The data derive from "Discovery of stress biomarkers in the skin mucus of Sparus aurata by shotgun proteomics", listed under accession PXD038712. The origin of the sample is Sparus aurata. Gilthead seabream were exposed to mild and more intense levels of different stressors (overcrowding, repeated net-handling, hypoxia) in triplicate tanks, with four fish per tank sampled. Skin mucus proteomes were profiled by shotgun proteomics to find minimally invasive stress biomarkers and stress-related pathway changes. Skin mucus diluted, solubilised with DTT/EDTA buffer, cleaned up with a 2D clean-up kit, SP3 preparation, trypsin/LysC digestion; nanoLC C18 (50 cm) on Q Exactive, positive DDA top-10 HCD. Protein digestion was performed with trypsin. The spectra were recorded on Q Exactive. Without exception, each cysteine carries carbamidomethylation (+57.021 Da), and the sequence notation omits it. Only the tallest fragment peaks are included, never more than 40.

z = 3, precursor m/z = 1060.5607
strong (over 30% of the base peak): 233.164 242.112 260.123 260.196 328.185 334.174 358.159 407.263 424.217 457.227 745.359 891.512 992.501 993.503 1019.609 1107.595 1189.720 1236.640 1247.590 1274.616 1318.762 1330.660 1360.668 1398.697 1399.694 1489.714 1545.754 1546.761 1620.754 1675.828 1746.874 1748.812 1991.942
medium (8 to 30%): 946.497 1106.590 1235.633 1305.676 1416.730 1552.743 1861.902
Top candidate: VLDELTMSRSDLEMQIEGLKEELIFLK
Chance of being right: 0.99
Close rivals: none in contention
Calculated mass: 3178.6505 Da | Mass error: +3.1 ppm | Backbone bonds with an ion: 15 of 26 | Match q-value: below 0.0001 | Taxon: Sparus aurata | Order taken from the database: V1-D3, T6-D11, G18-L19, E21-L23, L26-K27
Peak identities: y2 at 260.196 | b3 at 328.185 | int. LDE at 358.159 | y3 at 407.263 | b4 at 457.227 | b13(2+) at 745.359 | y7 at 891.512 | y8 at 1019.609 | y10 at 1189.720 | b11 at 1247.590 | y22(2+) at 1305.676 | y11 at 1318.762 | b23(2+) at 1330.660 | b12 at 1360.668 | b13 at 1489.714 | b14 at 1620.754 | b15 at 1748.812 | b16 at 1861.902